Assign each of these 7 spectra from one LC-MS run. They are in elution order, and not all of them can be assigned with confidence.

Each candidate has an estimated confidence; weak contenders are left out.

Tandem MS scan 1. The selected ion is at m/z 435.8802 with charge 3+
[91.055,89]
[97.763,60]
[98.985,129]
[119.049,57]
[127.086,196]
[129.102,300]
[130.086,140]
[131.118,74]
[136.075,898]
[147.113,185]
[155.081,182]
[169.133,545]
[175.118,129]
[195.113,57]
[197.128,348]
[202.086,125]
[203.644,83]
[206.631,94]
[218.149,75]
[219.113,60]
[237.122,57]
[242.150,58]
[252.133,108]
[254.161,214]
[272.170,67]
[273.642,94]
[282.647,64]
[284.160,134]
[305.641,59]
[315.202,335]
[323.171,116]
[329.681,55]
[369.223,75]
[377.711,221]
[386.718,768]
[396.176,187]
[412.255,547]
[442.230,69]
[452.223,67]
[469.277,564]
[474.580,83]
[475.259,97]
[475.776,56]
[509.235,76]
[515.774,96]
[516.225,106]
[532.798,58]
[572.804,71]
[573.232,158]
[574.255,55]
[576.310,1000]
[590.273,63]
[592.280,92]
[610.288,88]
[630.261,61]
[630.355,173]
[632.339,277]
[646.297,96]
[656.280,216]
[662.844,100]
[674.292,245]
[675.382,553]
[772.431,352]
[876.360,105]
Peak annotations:
129.102	y1-H2O
130.086	y1-NH3
136.075	Imm-Y
147.113	y1
206.631	y4++
218.149	y2
252.133	GPP internal
254.161	b2
315.202	y3
323.171	GPPA internal
412.255	y4
452.223	b4-CH4SO
469.277	y5
516.225	b4
632.339	y6
646.297	a6
656.280	b6-H2O
674.292	b6
876.360	b8-H2O
Plausible peptides:
  RPM(+15.99)DGTYGPPAK | near certain
Calculated monoisotopic mass: 1304.6183 Da

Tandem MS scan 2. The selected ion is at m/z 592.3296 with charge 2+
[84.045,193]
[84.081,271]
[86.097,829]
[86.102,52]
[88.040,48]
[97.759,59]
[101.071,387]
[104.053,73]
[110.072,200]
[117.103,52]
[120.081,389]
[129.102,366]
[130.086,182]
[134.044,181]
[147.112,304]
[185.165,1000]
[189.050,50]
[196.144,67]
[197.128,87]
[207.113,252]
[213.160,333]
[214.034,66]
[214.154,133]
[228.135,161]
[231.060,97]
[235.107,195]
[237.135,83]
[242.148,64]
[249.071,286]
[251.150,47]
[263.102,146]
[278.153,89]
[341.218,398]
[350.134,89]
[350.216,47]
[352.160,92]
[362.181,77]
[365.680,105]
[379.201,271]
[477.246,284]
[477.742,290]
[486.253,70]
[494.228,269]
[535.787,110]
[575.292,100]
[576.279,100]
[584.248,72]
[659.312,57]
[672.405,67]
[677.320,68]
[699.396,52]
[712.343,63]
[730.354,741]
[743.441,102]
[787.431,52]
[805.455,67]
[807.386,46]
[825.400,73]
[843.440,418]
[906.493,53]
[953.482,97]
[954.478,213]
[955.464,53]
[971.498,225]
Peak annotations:
84.045	Imm-Q-NH3
84.081	Imm-K-NH3
86.097	Imm-L/I
88.040	Imm-D
101.071	Imm-Q
104.053	Imm-M
110.072	Imm-H
129.102	y1-H2O
130.086	y1-NH3
147.112	y1
185.165	a2
213.160	b2
214.154	QI-CO internal
228.135	VQ internal
237.135	HV internal
242.148	QI internal
251.150	IH internal
278.153	y2
341.218	b3
350.216	IHV internal
352.160	HVD internal
365.680	y6++
379.201	y3
477.246	y8-H2O++
477.742	y8-NH3++
486.253	y8++
494.228	y4
535.787	y9++
712.343	y6-H2O
730.354	y6
805.455	b7
843.440	y7
953.482	y8-H2O
954.478	y8-NH3
971.498	y8
Plausible peptides:
  LVQIHVDTMK | near certain
Calculated monoisotopic mass: 1182.6431 Da

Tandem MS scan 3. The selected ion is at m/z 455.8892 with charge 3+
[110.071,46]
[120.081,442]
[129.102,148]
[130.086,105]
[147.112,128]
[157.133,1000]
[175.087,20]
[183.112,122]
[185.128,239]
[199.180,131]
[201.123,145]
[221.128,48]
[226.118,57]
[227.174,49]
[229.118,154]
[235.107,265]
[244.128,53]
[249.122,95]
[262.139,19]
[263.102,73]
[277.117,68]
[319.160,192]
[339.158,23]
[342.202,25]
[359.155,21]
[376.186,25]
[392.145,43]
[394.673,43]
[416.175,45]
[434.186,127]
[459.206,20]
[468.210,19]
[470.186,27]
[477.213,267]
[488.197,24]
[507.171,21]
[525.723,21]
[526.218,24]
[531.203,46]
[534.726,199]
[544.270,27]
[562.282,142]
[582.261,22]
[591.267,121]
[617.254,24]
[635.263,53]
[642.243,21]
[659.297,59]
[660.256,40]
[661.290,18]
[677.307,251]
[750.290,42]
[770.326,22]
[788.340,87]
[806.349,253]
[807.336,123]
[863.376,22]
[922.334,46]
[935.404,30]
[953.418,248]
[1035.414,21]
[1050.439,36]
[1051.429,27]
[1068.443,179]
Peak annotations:
120.081	Imm-F
129.102	y1-H2O
130.086	y1-NH3
147.112	y1
157.133	a2
185.128	b2
199.180	LL-CO internal
201.123	LD-CO internal
227.174	LL internal
229.118	LD internal
235.107	DF-CO internal
244.128	y2-H2O
249.122	FE-CO internal
262.139	y2
263.102	DF internal
277.117	FE internal
319.160	y3
339.158	y6++
342.202	LLD internal
359.155	DKD internal
376.186	LDF internal
392.145	DFE internal
394.673	y7-H2O++
416.175	y4-H2O
434.186	y4
468.210	y8-H2O++
477.213	y8++
488.197	EDKD internal
507.171	DFED internal
525.723	y9-H2O++
526.218	y9-NH3++
534.726	y9++
544.270	y5-H2O
562.282	y5
582.261	y10-H2O++
591.267	y10++
659.297	y6-H2O
677.307	y6
788.340	y7-H2O
806.349	y7
935.404	y8-H2O
953.418	y8
1050.439	y9-H2O
1068.443	y9
Plausible peptides:
  ALLDFEDKDGDK | near certain
Calculated monoisotopic mass: 1364.6460 Da

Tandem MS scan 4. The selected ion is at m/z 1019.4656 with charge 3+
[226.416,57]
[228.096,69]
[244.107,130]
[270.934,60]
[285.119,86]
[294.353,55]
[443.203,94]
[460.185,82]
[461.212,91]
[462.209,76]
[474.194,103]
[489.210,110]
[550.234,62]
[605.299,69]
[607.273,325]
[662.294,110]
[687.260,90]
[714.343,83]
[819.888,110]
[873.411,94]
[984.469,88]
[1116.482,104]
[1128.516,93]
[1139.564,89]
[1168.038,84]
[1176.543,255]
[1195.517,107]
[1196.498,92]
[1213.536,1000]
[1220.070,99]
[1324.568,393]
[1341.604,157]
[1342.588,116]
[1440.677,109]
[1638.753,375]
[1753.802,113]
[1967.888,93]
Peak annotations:
228.096	b3-H2O
244.107	GW internal
285.119	b4-H2O
460.185	GWES internal
461.212	a5
474.194	TGWE internal
489.210	b5
550.234	y10-NH3++
605.299	y5
607.273	y11++
662.294	y12-H2O++
687.260	b7-H2O
819.888	y15++
873.411	y7
984.469	y18++
1116.482	y10
1168.038	y22-NH3++
1176.543	y22++
1195.517	y11-H2O
1196.498	y11-NH3
1213.536	y11
1220.070	y23++
1324.568	y12-NH3
1341.604	y12
1440.677	y13
1638.753	y15
1967.888	y18
Plausible peptides:
  GSTGWESPSVTSQNPTVQPGGEHMNSWAK | very likely
Calculated monoisotopic mass: 3055.3730 Da

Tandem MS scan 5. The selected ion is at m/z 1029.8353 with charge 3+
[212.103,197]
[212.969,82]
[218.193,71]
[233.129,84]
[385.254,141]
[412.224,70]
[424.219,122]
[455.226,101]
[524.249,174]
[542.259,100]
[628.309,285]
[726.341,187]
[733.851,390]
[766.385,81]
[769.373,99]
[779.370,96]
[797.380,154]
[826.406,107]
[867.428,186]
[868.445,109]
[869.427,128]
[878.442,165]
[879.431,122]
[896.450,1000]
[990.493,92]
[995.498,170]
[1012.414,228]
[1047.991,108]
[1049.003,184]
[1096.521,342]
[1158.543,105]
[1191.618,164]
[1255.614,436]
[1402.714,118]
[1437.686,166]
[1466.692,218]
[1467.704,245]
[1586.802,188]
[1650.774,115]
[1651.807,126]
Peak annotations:
212.103	PN internal
385.254	y3
424.219	PPTQ internal
455.226	PPPY internal
542.259	PPPYS internal
628.309	y10++
733.851	y12++
766.385	y6
867.428	y7
868.445	a9
869.427	y15++
878.442	b9-H2O
879.431	b9-NH3
896.450	b9
995.498	y8
1047.991	y18++
1096.521	y19++
1158.543	y9
1255.614	y10
1437.686	b14
1466.692	y12
1467.704	y12 M+1
1650.774	y14
Plausible peptides:
  VPPTQSNTAPPPYSPSPNPYQTAM(+15.99)YPIR | very likely
Calculated monoisotopic mass: 3086.4808 Da

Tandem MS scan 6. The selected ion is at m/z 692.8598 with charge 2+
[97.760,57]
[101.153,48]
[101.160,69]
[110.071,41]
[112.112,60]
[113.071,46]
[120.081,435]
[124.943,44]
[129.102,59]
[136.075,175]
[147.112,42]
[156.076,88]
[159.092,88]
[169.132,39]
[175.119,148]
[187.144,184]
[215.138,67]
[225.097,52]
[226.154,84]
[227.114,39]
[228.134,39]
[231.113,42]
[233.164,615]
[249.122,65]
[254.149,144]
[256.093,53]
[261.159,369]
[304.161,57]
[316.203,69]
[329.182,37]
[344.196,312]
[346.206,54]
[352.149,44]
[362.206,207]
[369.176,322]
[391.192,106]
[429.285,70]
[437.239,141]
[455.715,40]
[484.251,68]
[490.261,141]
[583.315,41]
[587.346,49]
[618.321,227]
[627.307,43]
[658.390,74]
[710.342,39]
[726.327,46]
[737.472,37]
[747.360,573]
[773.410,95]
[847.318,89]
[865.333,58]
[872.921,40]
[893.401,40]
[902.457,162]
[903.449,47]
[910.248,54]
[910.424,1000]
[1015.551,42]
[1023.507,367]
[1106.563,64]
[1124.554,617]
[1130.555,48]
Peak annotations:
120.081	Imm-F
136.075	Imm-Y
175.119	y1
187.144	TL-CO internal
215.138	TL internal
228.134	QV internal
231.113	FT-H2O internal
233.164	a2
249.122	FT internal
261.159	b2
304.161	y2
344.196	b3-H2O
362.206	b3
391.192	y3
455.715	y7++
490.261	y4
618.321	y5
627.307	y10-H2O++
747.360	y6
893.401	y7-NH3
910.424	y7
1023.507	y8
1124.554	y9
Plausible peptides:
  LFTLYEQVSER | near certain
Calculated monoisotopic mass: 1383.7034 Da

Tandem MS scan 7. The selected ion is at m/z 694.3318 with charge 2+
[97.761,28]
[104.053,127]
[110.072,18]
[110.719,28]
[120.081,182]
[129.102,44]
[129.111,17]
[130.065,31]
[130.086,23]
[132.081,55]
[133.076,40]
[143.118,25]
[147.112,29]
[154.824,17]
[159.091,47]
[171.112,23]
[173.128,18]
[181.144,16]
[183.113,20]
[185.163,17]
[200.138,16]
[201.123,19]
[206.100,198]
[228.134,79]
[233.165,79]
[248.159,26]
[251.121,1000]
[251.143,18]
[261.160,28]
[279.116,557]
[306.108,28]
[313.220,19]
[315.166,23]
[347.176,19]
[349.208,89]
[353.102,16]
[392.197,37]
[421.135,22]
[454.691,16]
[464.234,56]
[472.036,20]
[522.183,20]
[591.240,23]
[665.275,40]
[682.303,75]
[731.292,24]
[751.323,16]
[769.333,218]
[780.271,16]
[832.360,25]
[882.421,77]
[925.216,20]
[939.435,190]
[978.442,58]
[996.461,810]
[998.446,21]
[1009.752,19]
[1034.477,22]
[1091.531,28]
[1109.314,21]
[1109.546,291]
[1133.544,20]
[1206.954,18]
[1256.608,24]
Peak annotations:
104.053	Imm-M
120.081	Imm-F
129.102	a2
130.086	y1-NH3
147.112	y1
261.160	y2
392.197	y3
978.442	b9-H2O
996.461	b9
998.446	y8-NH3
Plausible peptides:
  GVESEFYLAMNK | likely

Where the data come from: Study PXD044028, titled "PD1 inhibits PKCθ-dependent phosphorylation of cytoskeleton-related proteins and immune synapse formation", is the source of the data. Organism of origin: Homo sapiens. Conditions of this sample: material: primary CD4 T cells; extract: anti-PKCθ immunoprecipitation. Digestion of the proteins employed trypsin.